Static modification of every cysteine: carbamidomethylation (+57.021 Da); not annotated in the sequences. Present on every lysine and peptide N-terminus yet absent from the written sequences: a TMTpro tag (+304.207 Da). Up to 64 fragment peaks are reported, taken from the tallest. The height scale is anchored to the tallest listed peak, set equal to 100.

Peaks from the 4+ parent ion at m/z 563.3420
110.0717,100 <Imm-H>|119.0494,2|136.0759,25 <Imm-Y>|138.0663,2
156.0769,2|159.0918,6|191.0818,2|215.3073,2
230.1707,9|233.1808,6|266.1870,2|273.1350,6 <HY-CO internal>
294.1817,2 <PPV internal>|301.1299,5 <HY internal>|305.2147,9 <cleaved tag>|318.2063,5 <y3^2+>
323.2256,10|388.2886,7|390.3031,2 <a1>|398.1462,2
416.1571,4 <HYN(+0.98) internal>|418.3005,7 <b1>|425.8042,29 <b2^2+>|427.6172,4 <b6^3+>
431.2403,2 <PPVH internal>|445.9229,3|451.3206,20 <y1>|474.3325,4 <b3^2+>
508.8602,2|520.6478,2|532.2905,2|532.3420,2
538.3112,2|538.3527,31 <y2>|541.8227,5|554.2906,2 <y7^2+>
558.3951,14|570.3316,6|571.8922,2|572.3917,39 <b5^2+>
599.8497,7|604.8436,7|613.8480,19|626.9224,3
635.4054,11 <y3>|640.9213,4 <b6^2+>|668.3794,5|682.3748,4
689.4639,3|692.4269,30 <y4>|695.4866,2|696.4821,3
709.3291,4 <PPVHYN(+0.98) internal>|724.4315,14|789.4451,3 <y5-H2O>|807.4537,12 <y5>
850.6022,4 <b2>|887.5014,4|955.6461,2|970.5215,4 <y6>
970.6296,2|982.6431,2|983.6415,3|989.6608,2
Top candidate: LKPPVHYN(+0.98)GPSK
Match confidence: very strong, 99%
Mods: deamidation on N8
Formula: C86[13C]21H171N19[15N]6O26
Error: +1.6 ppm
Backbone bonds with an ion: 10 of 11
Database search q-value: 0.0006
Observed mass: 2249.339 Da

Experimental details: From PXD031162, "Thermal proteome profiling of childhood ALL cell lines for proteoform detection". Species of origin: Homo sapiens. Conditions of this sample: material: cells; health: childhood B cell precursor acute lymphoblastic leukemia; extract: soluble protein after heat treatment; fraction: 55. Proteolysis: trypsin. The mass spectrometer used was Q Exactive HF, with HCD as the fragmentation method.